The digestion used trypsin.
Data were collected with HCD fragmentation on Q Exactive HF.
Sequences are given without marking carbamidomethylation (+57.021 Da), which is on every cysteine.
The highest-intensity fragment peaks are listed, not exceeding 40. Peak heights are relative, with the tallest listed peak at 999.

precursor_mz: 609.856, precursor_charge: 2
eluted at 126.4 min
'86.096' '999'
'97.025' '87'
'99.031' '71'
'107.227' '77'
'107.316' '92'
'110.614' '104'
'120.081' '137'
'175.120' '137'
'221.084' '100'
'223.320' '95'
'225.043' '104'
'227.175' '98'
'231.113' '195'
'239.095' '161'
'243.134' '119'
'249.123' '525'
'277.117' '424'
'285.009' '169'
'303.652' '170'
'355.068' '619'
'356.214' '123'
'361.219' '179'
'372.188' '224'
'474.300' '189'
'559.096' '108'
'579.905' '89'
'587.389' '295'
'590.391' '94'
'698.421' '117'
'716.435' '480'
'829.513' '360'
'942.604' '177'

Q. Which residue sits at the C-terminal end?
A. Arginine, symbol R.

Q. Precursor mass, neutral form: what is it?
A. 1217.697 Da, obtained as 2 × (m/z − 1.00728).

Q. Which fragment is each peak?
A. 86.096 [imm. L/I] | 120.081 [imm. F] | 175.120 [y1] | 227.175 [internal LL] | 243.134 [internal LE] | 249.123 [a2] | 277.117 [b2] | 361.219 [y3] | 372.188 [b3-H2O] | 474.300 [y4] | 587.389 [y5] | 698.421 [y6-H2O] | 716.435 [y6] | 829.513 [y7] | 942.604 [y8]

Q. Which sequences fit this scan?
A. EFLLELLVSR
Certainty: high

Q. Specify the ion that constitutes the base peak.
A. m/z 86.096 is assigned as imm. L/I, that is, the immonium ion of leucine or isoleucine.

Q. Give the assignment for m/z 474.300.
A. It is y4 at m/z 474.300: the last 4 residues (LVSR), charge 1+.

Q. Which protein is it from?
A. RNA helicase aquarius (AQR, O60306, Homo sapiens), residues 401 to 410.

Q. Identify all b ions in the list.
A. b2.